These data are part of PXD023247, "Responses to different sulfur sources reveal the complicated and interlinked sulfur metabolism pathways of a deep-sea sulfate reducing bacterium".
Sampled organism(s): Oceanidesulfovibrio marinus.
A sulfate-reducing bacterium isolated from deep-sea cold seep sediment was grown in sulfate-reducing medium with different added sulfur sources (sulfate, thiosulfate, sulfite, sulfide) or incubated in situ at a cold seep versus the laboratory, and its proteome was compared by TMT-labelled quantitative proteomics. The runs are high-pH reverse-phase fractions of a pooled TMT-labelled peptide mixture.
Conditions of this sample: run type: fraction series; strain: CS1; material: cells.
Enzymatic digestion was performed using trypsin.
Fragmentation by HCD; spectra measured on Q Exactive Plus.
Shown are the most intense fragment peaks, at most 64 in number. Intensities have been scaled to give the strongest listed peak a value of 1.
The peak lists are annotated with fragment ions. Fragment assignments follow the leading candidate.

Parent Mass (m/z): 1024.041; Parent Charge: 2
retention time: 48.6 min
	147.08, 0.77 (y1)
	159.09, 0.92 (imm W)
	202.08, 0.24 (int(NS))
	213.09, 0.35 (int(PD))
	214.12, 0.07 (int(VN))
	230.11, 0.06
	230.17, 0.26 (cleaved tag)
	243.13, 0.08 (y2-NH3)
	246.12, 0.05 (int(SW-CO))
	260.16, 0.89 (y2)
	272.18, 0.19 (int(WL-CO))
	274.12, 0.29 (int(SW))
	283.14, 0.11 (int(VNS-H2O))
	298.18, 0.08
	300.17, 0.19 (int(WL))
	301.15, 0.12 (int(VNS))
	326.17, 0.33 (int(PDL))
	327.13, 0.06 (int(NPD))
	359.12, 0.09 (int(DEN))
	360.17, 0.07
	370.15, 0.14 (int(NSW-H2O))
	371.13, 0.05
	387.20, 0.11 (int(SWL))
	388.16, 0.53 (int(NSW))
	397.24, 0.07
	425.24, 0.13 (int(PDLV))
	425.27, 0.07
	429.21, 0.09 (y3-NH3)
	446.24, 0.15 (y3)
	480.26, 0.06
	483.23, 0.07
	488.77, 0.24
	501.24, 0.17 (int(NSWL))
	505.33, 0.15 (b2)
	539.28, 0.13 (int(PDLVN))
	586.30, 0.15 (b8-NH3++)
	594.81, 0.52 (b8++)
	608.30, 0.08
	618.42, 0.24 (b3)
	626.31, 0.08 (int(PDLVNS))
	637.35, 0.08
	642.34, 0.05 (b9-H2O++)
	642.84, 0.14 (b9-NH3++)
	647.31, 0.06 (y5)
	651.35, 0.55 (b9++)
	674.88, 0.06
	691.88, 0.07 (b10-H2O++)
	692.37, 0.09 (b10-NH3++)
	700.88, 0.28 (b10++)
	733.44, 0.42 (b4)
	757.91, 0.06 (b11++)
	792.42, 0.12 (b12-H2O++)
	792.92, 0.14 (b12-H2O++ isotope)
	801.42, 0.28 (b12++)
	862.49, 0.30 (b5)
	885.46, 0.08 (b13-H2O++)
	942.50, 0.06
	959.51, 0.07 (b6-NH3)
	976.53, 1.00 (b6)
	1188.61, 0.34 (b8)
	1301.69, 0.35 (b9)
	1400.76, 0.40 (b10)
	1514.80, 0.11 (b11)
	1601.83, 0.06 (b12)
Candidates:
1) K(tmt)FIDENPDLVNSWLQ - fairly high, 90%
2) (tmt)-KFIDENPDLVNSWLQ - very low, 10%
PTMs: a TMT 6/10/11-plex tag on K1; Intensity explained: 92%; Bond coverage: 12 of 14; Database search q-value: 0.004; Taxon: Oceanidesulfovibrio marinus